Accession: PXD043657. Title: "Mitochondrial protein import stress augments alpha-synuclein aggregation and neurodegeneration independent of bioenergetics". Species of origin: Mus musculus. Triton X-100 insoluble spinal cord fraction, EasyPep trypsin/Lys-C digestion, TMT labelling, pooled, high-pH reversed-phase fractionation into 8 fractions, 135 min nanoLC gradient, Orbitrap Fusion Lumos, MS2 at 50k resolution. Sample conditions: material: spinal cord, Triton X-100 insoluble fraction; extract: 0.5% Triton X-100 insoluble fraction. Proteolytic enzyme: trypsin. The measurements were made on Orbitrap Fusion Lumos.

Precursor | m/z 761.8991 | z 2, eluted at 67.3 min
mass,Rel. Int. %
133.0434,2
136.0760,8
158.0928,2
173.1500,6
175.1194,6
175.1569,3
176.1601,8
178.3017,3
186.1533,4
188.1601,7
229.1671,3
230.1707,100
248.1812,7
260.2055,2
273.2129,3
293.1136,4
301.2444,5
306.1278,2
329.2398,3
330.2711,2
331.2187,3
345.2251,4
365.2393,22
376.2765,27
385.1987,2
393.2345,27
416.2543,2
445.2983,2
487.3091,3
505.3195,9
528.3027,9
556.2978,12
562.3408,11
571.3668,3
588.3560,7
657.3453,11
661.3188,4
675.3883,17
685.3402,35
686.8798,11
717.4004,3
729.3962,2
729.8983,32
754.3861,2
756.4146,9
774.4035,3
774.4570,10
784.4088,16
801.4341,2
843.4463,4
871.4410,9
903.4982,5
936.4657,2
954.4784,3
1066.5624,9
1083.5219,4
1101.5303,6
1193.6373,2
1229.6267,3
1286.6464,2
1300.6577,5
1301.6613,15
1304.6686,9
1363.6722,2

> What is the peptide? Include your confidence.
(+229.16)-YYEVSM(+15.99)EK(+229.16) (prob. 99%)

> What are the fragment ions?
136.0760 -> Y immonium | 230.1707 -> intact tag | 365.2393 -> a1 | 376.2765 -> y1 | 393.2345 -> b1 | 487.3091 -> y2-H2O | 505.3195 -> y2 | 528.3027 -> a2 | 556.2978 -> b2 | 588.3560 -> y3-CH4SO | 657.3453 -> a3 | 675.3883 -> y4-CH4SO | 685.3402 -> b3 | 729.8983 -> precursor-CH4SO++ | 756.4146 -> a4 | 774.4570 -> y5-CH4SO | 784.4088 -> b4 | 843.4463 -> a5 | 871.4410 -> b5 | 903.4982 -> y6-CH4SO | 954.4784 -> b6-CH4SO | 1066.5624 -> y7-CH4SO | 1083.5219 -> b7-CH4SO

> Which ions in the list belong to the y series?
y1 and y2.

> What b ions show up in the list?
b1, b2, b3, b4 and b5.